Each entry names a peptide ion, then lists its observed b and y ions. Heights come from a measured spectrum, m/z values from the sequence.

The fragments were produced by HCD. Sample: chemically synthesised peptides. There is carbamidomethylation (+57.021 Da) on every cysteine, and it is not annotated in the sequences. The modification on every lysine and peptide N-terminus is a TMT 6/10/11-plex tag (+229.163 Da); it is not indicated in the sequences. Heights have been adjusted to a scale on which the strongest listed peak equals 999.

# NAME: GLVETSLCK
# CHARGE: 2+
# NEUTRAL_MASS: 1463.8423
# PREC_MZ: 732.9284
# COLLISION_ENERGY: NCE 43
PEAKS
287.192; 769 b1 | 376.276; 380 y1 | 400.276; 999 b2 | 499.344; 509 b3 | 536.306; 460 y2 | 628.387; 549 b4 | 649.390; 160 y3 | 729.434; 280 b5 | 736.422; 240 y4 | 816.466; 280 b6 |
837.470; 230 y5 | 929.551; 100 b7 | 966.513; 180 y6 | 1065.581; 110 y7 | 1089.581; 50 b8 | 1178.665; 20 y8

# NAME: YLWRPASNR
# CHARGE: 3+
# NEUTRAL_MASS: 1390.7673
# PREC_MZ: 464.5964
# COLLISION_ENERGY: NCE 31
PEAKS
175.119; 250 y1 | 272.646; 214 y5²⁺ | 376.194; 71 y3 | 393.234; 178 b1 | 424.753; 606 b4²⁺ | 447.231; 107 y4 | 500.278; 107 y8²⁺ | 506.318; 428 b2 | 508.798; 107 b6²⁺ | 544.284; 999 y5 |
552.314; 143 b7²⁺ | 609.335; 285 b8²⁺ | 692.397; 143 b3

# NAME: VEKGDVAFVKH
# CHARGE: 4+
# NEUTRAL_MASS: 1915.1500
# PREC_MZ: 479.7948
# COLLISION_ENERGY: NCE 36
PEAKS
156.077; 569 y1 | 257.171; 100 y2²⁺ | 306.705; 60 y3²⁺ | 329.239; 30 b1 | 380.239; 50 y4²⁺ | 408.273; 30 b3²⁺ | 415.758; 10 y5²⁺ | 436.784; 30 b4²⁺ | 465.292; 30 y6²⁺ | 494.297; 999 b5²⁺ |
513.335; 440 y2 | 543.832; 430 b6²⁺ | 579.350; 809 b7²⁺ | 587.701; 589 b10³⁺ | 612.403; 110 y3 | 652.884; 310 b8²⁺ | 702.419; 70 b9²⁺ | 759.471; 40 y4

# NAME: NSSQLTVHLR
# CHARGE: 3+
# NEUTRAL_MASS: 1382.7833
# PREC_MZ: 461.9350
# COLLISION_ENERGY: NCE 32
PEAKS
175.119; 340 y1 | 213.135; 250 y3²⁺ | 262.669; 100 y4²⁺ | 288.203; 200 y2 | 313.193; 90 y5²⁺ | 344.213; 120 b1 | 369.735; 50 y6²⁺ | 425.262; 689 y3 | 431.245; 330 b2 | 518.277; 519 b3 |
524.330; 569 y4 | 625.378; 999 y5 | 646.336; 939 b4 | 738.462; 380 y6 | 759.420; 180 b5 | 860.468; 80 b6 | 866.521; 30 y7 | 959.536; 20 b7

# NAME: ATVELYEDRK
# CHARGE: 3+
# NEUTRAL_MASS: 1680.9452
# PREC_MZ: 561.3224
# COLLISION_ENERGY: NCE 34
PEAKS
266.692; 999 y2²⁺ | 301.207; 110 b1 | 324.206; 829 y3²⁺ | 376.276; 240 y1 | 388.727; 20 y4²⁺ | 402.255; 110 b2 | 470.258; 30 y5²⁺ | 501.323; 180 b3 | 526.801; 679 y6²⁺ | 532.377; 80 y2 |
591.322; 40 y7²⁺ | 630.366; 959 b4 | 640.856; 100 y8²⁺ | 653.846; 90 b9²⁺ | 691.380; 370 y9²⁺ | 743.450; 529 b5 | 906.513; 160 b6 | 1035.556; 280 b7 | 1052.594; 30 y6 | 1150.583; 250 b8

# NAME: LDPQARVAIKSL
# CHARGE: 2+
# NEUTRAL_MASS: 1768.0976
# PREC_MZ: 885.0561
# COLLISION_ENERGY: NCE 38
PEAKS
343.254; 50 b1 | 458.281; 300 b2 | 576.392; 40 y3 | 656.419; 999 y10²⁺ | 683.393; 10 b4 | 689.476; 20 y4 | 760.513; 30 y5 | 775.993; 30 b10²⁺ | 819.509; 20 b11²⁺ | 859.581; 30 y6 |
1311.831; 140 y10 | 1426.858; 10 y11

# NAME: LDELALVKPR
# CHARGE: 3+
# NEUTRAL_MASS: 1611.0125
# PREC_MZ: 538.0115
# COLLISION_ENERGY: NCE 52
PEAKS
175.119; 340 y1 | 272.172; 350 y2 | 315.218; 10 y3²⁺ | 343.254; 200 b1 | 456.813; 20 y6²⁺ | 458.281; 889 b2 | 513.355; 20 y7²⁺ | 587.324; 999 b3 | 629.430; 40 y3 | 700.408; 519 b4 |
728.498; 90 y4 | 771.445; 430 b5 | 841.582; 80 y5 | 884.529; 80 b6 | 912.619; 120 y6 | 983.597; 20 b7 | 1025.703; 40 y7 | 1154.746; 20 y8 | 1269.773; 10 y9

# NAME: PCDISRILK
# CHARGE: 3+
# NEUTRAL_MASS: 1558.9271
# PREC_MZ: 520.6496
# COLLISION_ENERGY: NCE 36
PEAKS
245.184; 10 y2²⁺ | 376.276; 290 y1 | 379.776; 30 y4²⁺ | 423.292; 30 y5²⁺ | 479.753; 180 b6²⁺ | 479.834; 999 y6²⁺ | 487.254; 40 b2 | 489.360; 320 y2 | 536.295; 40 b7²⁺ | 537.348; 30 y7²⁺ |
592.837; 50 b8²⁺ | 602.281; 689 b3 | 602.444; 200 y3 | 617.363; 40 y8²⁺ | 715.365; 130 b4 | 802.397; 40 b5

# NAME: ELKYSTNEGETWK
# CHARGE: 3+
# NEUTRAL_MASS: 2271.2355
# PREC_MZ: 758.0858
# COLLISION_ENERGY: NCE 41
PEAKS
359.213; 639 b1 | 376.276; 999 y1 | 415.281; 280 b3²⁺ | 472.297; 310 b2 | 496.813; 220 b4²⁺ | 540.329; 210 b5²⁺ | 562.355; 529 y2 | 590.853; 110 b6²⁺ | 647.874; 260 b7²⁺ | 663.403; 400 y3 |
712.395; 170 b8²⁺ | 740.906; 180 b9²⁺ | 792.445; 110 y4 | 805.427; 200 b10²⁺ | 829.555; 130 b3 | 849.467; 290 y5 | 855.951; 60 b11²⁺ | 900.980; 40 y11²⁺ | 957.522; 70 y12²⁺ | 978.509; 80 y6 |
992.618; 50 b4 | 1079.650; 30 b5 | 1092.552; 80 y7 | 1193.600; 40 y8 | 1280.632; 60 y9 | 1423.783; 20 b8 | 1443.695; 30 y10